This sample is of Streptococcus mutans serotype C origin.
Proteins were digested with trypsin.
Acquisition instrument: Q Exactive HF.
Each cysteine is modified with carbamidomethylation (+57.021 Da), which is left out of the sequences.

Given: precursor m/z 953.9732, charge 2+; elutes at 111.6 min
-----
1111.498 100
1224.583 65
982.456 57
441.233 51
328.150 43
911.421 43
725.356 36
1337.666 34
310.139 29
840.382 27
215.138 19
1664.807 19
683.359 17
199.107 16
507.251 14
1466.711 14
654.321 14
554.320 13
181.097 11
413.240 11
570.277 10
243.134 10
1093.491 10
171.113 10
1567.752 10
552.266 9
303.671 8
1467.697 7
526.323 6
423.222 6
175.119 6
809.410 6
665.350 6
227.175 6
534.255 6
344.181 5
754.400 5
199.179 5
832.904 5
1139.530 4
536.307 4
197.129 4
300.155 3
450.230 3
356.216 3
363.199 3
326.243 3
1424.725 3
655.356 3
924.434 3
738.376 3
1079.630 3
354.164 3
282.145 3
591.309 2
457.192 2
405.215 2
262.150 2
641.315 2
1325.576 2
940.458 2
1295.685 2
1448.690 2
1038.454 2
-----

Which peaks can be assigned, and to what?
{"175.119": "y1 +R", "262.150": "y2 +S", "363.199": "y3 +T", "450.230": "y4 +S", "507.251": "y5 +G", "654.321": "y6 +F", "725.356": "y7 +A", "840.382": "y8 +D", "911.421": "y9 +A", "982.456": "y10 +A", "1111.498": "y11 +E", "1224.583": "y12 +I", "1337.666": "y13 +L", "1466.711": "y14 +E", "1567.752": "y15 +T", "1664.807": "y16 +P", "832.904": "y16 2+", "243.134": "b2 +EI", "441.233": "b4 +PT", "570.277": "b5 +E", "683.359": "b6 +L", "1093.491": "y11-H2O", "1448.690": "y14-H2O", "423.222": "b4-H2O", "552.266": "b5-H2O", "665.350": "b6-H2O", "215.138": "a2", "413.240": "a4", "171.113": "PT-CO internal", "181.097": "PT-H2O internal", "199.107": "PT internal", "199.179": "LI-CO internal", "227.175": "LI internal", "310.139": "PTE-H2O internal", "328.150": "PTE internal", "344.181": "TEL internal", "356.216": "ELI internal", "554.320": "PTELI internal"}

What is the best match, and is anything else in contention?
1. EIPTELIEAADAFGSTSR, firm

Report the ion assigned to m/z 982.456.
The signal at m/z 982.456 corresponds to y10, namely the last 10 residues (AADAFGSTSR), charge 1+.